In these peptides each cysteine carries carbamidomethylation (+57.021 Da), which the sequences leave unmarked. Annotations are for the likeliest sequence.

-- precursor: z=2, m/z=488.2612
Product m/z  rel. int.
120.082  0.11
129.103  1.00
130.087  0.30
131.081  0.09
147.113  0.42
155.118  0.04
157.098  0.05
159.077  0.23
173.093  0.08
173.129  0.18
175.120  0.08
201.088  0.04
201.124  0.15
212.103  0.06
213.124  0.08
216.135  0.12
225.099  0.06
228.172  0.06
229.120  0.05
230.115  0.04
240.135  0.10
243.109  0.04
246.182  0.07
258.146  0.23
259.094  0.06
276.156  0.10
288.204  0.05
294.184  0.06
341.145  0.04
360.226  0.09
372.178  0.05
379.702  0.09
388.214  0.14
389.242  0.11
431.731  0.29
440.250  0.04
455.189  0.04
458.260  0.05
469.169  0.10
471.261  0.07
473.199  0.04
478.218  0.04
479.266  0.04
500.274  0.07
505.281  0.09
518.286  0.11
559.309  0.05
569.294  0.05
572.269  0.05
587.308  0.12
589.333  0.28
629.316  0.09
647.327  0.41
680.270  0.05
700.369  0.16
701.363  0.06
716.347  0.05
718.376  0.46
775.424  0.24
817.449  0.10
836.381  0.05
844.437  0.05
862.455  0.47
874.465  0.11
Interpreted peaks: 129.103: y1-H2O, 130.087: y1-NH3, 131.081: a2, 147.113: y1, 159.077: b2, 228.172: y2-H2O, 240.135: b3-H2O, 246.182: y2, 258.146: b3, 360.226: y3, 471.261: y4-NH3, 473.199: int. ETQN, 589.333: y5, 700.369: y6-H2O, 718.376: y6, 817.449: y7, 874.465: y8
Call: TGVETQNVK
Conf.: almost certain
PTMs: none
Elemental formula: C40H70N12O16
Share of listed intensity explained: 46%
Measured neutral mass: 974.508 Da
Order not shown by the fragments: T5-Q6

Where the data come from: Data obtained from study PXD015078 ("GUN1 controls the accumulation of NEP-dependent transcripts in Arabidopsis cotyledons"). The sample comes from Arabidopsis thaliana. Sample details: strain: Col-0; genotype: wild type; material: seedlings (cotyledons); treatment: lincomycin; time: 6 days after sowing; extract: soluble protein fraction. Protein cleavage by trypsin. Mass spectrometer used: Q Exactive.